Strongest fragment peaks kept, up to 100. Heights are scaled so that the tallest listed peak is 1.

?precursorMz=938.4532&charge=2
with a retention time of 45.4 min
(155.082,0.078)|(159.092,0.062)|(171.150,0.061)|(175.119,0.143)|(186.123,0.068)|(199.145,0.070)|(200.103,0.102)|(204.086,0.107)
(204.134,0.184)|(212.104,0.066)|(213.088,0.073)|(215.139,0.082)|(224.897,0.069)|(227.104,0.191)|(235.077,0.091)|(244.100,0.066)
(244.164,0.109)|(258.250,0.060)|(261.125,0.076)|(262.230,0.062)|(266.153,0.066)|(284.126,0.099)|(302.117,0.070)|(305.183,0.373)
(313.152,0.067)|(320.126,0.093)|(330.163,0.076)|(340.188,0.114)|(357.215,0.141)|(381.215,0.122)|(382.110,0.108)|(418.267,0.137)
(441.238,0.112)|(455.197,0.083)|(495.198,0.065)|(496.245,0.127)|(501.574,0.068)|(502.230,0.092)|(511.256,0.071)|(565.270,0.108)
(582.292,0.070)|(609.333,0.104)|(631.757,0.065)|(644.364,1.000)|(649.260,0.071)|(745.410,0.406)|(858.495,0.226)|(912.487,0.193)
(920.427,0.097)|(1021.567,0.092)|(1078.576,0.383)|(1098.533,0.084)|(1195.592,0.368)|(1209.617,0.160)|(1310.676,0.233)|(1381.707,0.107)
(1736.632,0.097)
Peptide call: ISM(ox)M(ox)ATMGYITPEITGK
Estimated probability: 99%
Alternative assignments: none
Chemical formula: C80H134N18O27S3
Precursor error: +4.8 ppm
Cleavages seen: 11 of 16
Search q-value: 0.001
Marked peaks: 186.123 [y2-H2O]; 204.134 [y2]; 215.139 [int IT]; 227.104 [int PE]; 235.077 [int SM(ox)]; 302.117 [int M(ox)AT-H2O]; 305.183 [y3]; 320.126 [int M(ox)AT]; 340.188 [int PEI]; 382.110 [int SM(ox)M(ox)]; 418.267 [y4]; 441.238 [int ITPE]; 495.198 [b4]; 644.364 [y6]; 745.410 [y7]; 858.495 [y8]; 1021.567 [y9]; 1078.576 [y10]; 1209.617 [y11]; 1310.676 [y12]; 1381.707 [y13]

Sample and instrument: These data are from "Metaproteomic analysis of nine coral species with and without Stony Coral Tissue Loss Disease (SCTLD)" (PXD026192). Sample details: organism: Pseudodiploria strigosa; material: coral nubbin (tissue with skeleton). Proteins were proteolysed with trypsin. Mass spectrometer used: Orbitrap Fusion Lumos.